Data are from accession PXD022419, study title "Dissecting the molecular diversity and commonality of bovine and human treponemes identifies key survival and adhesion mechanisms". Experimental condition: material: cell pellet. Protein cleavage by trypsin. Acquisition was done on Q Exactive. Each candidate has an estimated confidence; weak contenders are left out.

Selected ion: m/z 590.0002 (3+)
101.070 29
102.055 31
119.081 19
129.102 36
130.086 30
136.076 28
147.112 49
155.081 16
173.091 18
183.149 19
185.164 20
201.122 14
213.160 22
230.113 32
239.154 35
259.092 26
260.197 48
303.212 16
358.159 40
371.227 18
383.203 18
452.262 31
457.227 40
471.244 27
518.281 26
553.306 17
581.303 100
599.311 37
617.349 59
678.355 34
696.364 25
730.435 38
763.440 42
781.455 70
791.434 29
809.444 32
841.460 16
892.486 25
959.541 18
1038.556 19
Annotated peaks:
mz,ion
147.112,y1+
260.197,y2+
518.281,y4+
617.349,y5+
730.435,y6+
959.541,y8+
599.311,b5+
696.364,b6+
809.444,b7+
1038.556,b9+
129.102,y1-H2O+
130.086,y1-NH3+
371.227,y3-H2O+
841.460,y7-NH3+
452.262,b4-H2O+
581.303,b5-H2O+
678.355,b6-H2O+
791.434,b7-H2O+
892.486,b8-H2O+
102.055,a1+
173.091,a2+
781.455,a7+
185.164,int. IV-CO
213.160,int. IV
230.113,int. TQ
259.092,int. EE
358.159,int. VEE
383.203,int. REP
471.244,int. IVEE
101.070,imm. Q
Sequence: EALREPITQIVEEIK
Reliability: 99%
Other contenders: n/a
Formula: C78H134N20O26
Monoisotopic mass: 1766.9778 Da
Precursor error: +0.5 ppm
Bonds covered: 8 of 14
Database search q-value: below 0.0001
Measured neutral mass: 1766.979 Da
Residues whose order the peaks leave open: E1-E5, T8-Q9